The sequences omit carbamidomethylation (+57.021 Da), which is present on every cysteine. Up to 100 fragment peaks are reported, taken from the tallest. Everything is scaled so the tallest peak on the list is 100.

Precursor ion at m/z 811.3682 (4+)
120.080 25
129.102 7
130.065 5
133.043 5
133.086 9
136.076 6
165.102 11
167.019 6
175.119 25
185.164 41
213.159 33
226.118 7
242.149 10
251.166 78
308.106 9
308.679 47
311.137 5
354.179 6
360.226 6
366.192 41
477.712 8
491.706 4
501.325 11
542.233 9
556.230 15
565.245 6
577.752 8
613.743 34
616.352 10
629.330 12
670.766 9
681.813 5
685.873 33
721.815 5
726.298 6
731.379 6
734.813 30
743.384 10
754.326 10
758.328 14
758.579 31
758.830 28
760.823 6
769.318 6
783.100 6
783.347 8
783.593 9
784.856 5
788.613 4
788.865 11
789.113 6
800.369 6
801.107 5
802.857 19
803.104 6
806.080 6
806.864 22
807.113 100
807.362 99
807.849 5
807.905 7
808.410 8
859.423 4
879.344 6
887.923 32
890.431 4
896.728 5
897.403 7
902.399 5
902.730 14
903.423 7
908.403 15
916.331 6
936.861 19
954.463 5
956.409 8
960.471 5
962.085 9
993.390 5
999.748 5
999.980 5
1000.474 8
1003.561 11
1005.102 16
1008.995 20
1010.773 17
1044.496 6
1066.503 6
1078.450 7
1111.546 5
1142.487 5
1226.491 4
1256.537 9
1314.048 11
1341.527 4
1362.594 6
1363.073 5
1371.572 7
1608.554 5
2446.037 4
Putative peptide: LVFCPQQAEDNKCEDIGIQIDDDGIRR with a calcium ion in place of two protons (+37.947 Da) (unlocalised)
Chance of being right: 90%
Other candidates: nothing close
Protein's organism: Glycine max | Measured neutral mass: 3241.444 Da
Assignments:
807.113  precursor-NH3^4+
807.362  precursor-NH3^4+ 13C
251.166  y4^2+
308.679  y5^2+
185.164  a2
366.192  y6^2+
213.159  b2
685.873  y12^2+
887.923  y15^2+
758.579  y25^4+ 13C
734.813  b12^2+
758.830  y25^4+ 13C2
120.080  imm F
175.119  y1
806.864  precursor-H2O^4+
1008.995  y17^2+
936.861  b15^2+
1010.773  y25^3+
908.403  y23^3+
758.328  y25^4+
629.330  y11^2+
501.325  y4
1314.048  b22^2+
743.384  y13^2+
616.352  y5
242.149  int IQ
783.593  y26^4+ 13C2
308.106  int FC
1256.537  b21^2+
808.410  y14^2+ 13C
1000.474  y17-NH3^2+
783.347  y26^4+ 13C
1371.572  b23^2+
1078.450  b18^2+
807.905  y14^2+
226.118  int PQ
360.226  b3
354.179  int PQQ
731.379  y6
879.344  b14^2+
783.100  y26^4+
726.298  b12-NH3^2+
1066.503  y18^2+
1142.487  b19^2+
999.980  y17-H2O^2+
133.043  imm C(cam)
1226.491  b10

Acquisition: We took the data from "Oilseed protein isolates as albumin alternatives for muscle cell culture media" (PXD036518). Conditions of this sample: organism: Glycine max; material: soybean protein isolate; extract: alkaline extraction, acid precipitation, soluble at pH 7.2, ultrafiltration 3 kDa. Enzyme: trypsin. For these measurements the instrument was Orbitrap Exploris 480 and fragmentation was done by HCD.